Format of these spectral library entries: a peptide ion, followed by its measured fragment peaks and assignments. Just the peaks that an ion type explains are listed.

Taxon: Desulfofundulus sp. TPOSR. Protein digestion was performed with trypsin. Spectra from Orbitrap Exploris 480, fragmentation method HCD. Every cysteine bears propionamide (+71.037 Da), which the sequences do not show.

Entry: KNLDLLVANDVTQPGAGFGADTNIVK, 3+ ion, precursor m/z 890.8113
[101.071,108] <Q immonium>
[120.082,224] <F immonium>
[129.103,256] <y1-H2O>
[147.114,115] <y1>
[155.082,127] <PG internal>
[226.119,154] <b2-NH3>
[230.115,130] <TQ internal>
[246.184,87] <y2>
[301.115,165] <AND internal>
[400.185,177] <VAND internal>
[548.805,84] <b10(2+)>
[584.343,164] <b5>
[623.829,999] <y13(2+)>
[697.426,358] <b6>
[796.498,441] <b7>
[817.446,466] <y8>
[867.536,189] <b8>
[885.126,105] <precursor-NH3(3+)>
[964.516,91] <y9>
[981.585,106] <b9>
[1021.540,326] <y10>
[1092.565,119] <y11>
[1096.620,354] <b10>
[1195.677,228] <b11>
[1246.648,998] <y13>
[1424.776,182] <b13>
Probability: 99%

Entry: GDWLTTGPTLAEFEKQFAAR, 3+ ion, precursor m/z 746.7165
[120.081,91] <F immonium>
[159.092,999] <W immonium>
[175.120,129] <y1>
[341.125,195] <b3-H2O>
[359.138,399] <b3>
[754.405,404] <y13(2+)>
[774.393,102] <y14-NH3(2+)>
[782.914,581] <y14(2+)>
[833.438,362] <y15(2+)>
[849.467,143] <y7>
[883.960,483] <y16(2+)>
[884.460,771] <y16(2+) M+1>
[931.998,104] <y17-NH3(2+)>
[940.512,160] <y17(2+)>
[941.008,247] <y17(2+) M+1>
[996.537,183] <y8>
[1125.580,292] <y9>
[1196.608,388] <y10>
[1309.710,106] <y11>
Probability: 99%

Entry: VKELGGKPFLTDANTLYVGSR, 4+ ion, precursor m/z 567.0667
[136.076,283] <Y immonium>
[143.119,59] <LG-CO internal>
[171.113,100] <LG internal>
[175.119,71] <y1>
[187.145,60] <LT-CO internal>
[215.140,67] <LT internal>
[228.171,107] <b2>
[245.130,42] <PF internal>
[291.158,44] <y5(2+)>
[302.148,42] <y3-NH3>
[319.173,321] <y3>
[357.216,78] <b3>
[418.243,421] <y4>
[470.297,45] <b4>
[563.303,51] <y5-H2O>
[581.306,999] <y5>
[643.361,93] <b12(2+)>
[678.881,114] <b13(2+)>
[694.384,156] <y6>
[712.434,63] <b7>
[735.907,192] <b14(2+)>
[777.426,137] <y7-H2O>
[786.435,94] <b15(2+)>
[795.442,41] <y7>
Probability: 98%

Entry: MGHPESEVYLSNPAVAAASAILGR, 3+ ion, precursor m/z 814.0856
[110.072,64] <H immonium>
[136.076,323] <Y immonium>
[141.103,84] <PA-CO internal>
[169.098,182] <PA internal>
[175.120,36] <y1>
[212.105,44] <NP internal>
[232.142,94] <y2>
[249.161,31] <YL-CO internal>
[268.167,93] <PAV internal>
[277.157,28] <YL internal>
[283.141,48] <NPA internal>
[326.130,116] <b3>
[339.204,54] <PAVA internal>
[345.227,68] <y3>
[434.190,28] <b8(2+)>
[458.312,112] <y4>
[515.720,120] <b9(2+)>
[529.349,160] <y5>
[548.831,162] <y12(2+)>
[572.264,127] <b10(2+)>
[606.774,97] <b11-H2O(2+)>
[615.781,82] <b11(2+)>
[616.382,343] <y6>
[663.798,96] <b12-H2O(2+)>
[664.293,118] <b12-NH3(2+)>
[672.802,65] <b12(2+)>
[673.305,67] <b12(2+) M+1>
[687.419,434] <y7>
[705.317,27] <PESEVY internal>
[712.813,45] <b13-NH3(2+)>
[721.327,98] <b13(2+)>
[748.334,122] <b14-NH3(2+)>
[756.847,57] <b14(2+)>
[757.353,67] <b14(2+) M+1>
[758.456,623] <y8>
[768.296,85] <b7>
[806.389,45] <b15(2+)>
[808.408,50] <precursor-NH3(3+)>
[829.493,999] <y9>
[839.373,34] <a8>
[867.370,451] <b8>
[928.562,522] <y10>
[999.599,176] <y11>
[1030.435,430] <b9>
[1096.652,522] <y12>
[1115.523,34] <a10>
[1143.516,197] <b10>
[1210.687,66] <y13>
[1212.537,108] <b11-H2O>
[1297.739,57] <y14>
[1326.583,106] <b12-H2O>
[1344.597,268] <b12>
Probability: 99%